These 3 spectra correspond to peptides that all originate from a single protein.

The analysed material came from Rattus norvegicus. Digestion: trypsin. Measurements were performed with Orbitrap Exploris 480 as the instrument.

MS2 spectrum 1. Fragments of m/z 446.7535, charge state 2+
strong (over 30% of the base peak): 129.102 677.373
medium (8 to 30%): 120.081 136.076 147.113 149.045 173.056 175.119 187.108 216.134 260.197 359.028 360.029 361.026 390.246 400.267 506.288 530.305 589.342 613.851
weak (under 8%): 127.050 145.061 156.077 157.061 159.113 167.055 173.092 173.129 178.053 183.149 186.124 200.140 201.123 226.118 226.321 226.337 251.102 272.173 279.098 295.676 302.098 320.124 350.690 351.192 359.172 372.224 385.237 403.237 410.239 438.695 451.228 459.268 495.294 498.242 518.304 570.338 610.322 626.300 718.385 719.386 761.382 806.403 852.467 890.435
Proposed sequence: SKFANLGR - near certain
Explained peaks: {"175.119": "y1", "459.268": "y4", "530.305": "y5", "677.373": "y6", "403.237": "y7++", "216.134": "b2", "718.385": "b7", "350.690": "b7-H2O++", "120.081": "imm F"}

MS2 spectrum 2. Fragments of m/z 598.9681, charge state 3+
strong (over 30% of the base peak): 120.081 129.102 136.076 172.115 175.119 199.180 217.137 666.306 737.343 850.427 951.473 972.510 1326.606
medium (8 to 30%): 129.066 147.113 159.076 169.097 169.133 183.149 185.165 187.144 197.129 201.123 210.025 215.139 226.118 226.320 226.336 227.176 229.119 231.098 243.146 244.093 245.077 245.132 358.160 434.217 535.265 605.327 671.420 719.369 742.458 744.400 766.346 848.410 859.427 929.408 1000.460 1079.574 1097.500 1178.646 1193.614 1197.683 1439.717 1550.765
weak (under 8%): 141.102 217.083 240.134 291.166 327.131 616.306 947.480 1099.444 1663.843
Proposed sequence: MIDELNKTLAMTMQR - near certain
Explained peaks: {"175.119": "y1", "434.217": "y3", "535.265": "y4", "666.306": "y5", "737.343": "y6", "850.427": "y7", "951.473": "y8", "1079.574": "y9", "1193.614": "y10", "1550.765": "y13", "1663.843": "y14", "245.132": "b2", "217.137": "a2", "358.160": "IDE internal"}

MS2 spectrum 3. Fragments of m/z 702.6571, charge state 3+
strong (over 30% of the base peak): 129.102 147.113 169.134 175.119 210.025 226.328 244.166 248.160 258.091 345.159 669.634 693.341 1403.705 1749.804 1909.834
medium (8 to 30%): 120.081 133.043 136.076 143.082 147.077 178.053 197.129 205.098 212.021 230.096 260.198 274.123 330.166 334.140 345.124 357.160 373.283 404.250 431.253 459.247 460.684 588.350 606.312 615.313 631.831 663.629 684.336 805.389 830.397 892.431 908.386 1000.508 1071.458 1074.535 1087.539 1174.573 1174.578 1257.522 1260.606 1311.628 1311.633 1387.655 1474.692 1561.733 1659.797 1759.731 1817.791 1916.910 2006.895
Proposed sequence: VPC(+57.02)STSYHSSGLHSSDGVTK - near certain
Explained peaks: {"147.113": "y1", "248.160": "y2", "404.250": "y4", "606.312": "y6", "693.341": "y7", "830.397": "y8", "1000.508": "y10", "1087.539": "y11", "1174.573": "y12", "1311.628": "y13", "1474.692": "y14", "1561.733": "y15", "1749.804": "y17", "1909.834": "y18", "2006.895": "y19", "669.634": "y19+++", "197.129": "b2", "357.160": "b3", "1759.731": "b17", "129.102": "y1-H2O", "169.134": "a2", "345.124": "PC(+57.02)S internal", "133.043": "imm C(cam)", "136.076": "imm Y"}

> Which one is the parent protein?
Phosphatase and actin regulator 1 (Phactr1, P62024).

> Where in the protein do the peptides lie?
SKFANLGR (111-118), MIDELNKTLAMTMQR (312-326), VPCSTSYHSSGLHSSDGVTK (334-353).

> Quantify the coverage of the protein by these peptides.
43 of the 580 residues, or 7%.